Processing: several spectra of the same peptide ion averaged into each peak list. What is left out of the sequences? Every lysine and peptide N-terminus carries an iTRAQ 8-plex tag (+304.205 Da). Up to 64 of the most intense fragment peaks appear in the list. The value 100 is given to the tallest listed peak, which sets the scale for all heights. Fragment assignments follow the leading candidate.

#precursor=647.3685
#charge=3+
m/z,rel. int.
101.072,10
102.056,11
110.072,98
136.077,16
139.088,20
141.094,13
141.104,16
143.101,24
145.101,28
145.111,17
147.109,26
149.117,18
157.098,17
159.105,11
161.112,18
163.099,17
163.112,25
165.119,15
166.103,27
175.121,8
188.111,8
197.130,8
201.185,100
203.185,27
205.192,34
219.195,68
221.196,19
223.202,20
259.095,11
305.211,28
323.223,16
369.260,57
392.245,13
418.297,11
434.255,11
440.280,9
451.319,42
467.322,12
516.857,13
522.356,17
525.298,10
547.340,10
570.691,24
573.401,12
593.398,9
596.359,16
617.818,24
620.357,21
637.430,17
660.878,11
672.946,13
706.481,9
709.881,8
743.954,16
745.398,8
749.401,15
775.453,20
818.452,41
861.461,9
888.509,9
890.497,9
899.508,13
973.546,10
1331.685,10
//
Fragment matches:
y1 451.319
y2 522.356
y3 593.398
y4 706.481
y8^2 596.359
y9^2 660.878
b1 392.245
b3 620.357
b4 749.401
b8^2 617.818
b10^2 709.881
b11^2 745.398
immonium E 102.056
intact tag 305.211
Shortlist:
1. SLDEVRDDIAAK: 90%
Mods: only the fixed ones | Molecular formula: C69[13C]14H142N22[15N]2O28 | Explained intensity: 18% | Bond coverage: 7 of 11 | Protein: Periplasmic chaperone PpiD (ppiD, P0ADY1) | Residues: 363-374

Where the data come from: The origin of the sample is Escherichia coli. Spectra were acquired by HCD fragmentation.